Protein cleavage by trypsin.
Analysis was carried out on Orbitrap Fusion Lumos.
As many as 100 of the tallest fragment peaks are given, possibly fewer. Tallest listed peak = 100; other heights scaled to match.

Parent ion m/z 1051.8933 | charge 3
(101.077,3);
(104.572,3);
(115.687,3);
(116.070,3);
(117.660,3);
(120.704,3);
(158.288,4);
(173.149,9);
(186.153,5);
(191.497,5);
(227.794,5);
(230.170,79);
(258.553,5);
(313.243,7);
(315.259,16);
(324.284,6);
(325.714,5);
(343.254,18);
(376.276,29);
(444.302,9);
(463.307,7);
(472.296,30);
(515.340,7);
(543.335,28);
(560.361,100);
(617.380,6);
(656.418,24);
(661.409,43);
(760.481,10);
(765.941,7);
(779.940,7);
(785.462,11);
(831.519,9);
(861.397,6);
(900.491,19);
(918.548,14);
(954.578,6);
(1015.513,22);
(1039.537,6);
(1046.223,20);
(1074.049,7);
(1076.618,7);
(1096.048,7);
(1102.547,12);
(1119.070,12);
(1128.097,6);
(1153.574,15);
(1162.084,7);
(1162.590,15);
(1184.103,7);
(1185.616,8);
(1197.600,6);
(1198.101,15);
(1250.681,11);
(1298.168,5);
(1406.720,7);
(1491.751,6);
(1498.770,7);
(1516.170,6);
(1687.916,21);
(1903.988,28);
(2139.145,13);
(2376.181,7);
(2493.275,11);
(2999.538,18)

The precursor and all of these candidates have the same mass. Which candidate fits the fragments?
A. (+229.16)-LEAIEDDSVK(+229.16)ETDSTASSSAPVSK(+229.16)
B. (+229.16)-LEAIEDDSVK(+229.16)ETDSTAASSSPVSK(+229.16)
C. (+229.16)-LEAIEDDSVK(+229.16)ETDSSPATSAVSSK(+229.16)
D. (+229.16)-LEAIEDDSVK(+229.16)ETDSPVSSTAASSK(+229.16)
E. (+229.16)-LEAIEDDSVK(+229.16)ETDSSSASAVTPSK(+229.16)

Option E. Matched fragment ions of the b and y series: 15 for A, 15 for B, 17 for C, 15 for D and 25 for E.

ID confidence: 99%
Annotation: 376.276 y1, 463.307 y2, 560.361 y3, 661.409 y4, 760.481 y5, 831.519 y6, 918.548 y7, 1076.618 y9, 1250.681 y11, 2139.145 y17, 343.254 b1, 472.296 b2, 543.335 b3, 656.418 b4, 785.462 b5, 900.491 b6, 1015.513 b7, 1102.547 b8, 779.940 b10++, 1687.916 b11, 1903.988 b13, 1039.537 b15++, 1162.084 b18++, 1197.600 b19++, 2493.275 b20, 1074.049 b16-H2O++, 1153.574 b18-NH3++, 2376.181 b19-H2O, 315.259 a1, 444.302 a2, 515.340 a3, 1046.223 p-NH3+++, 230.170 cleaved tag, 1162.590 b18++ isotope, 1198.101 b19++ isotope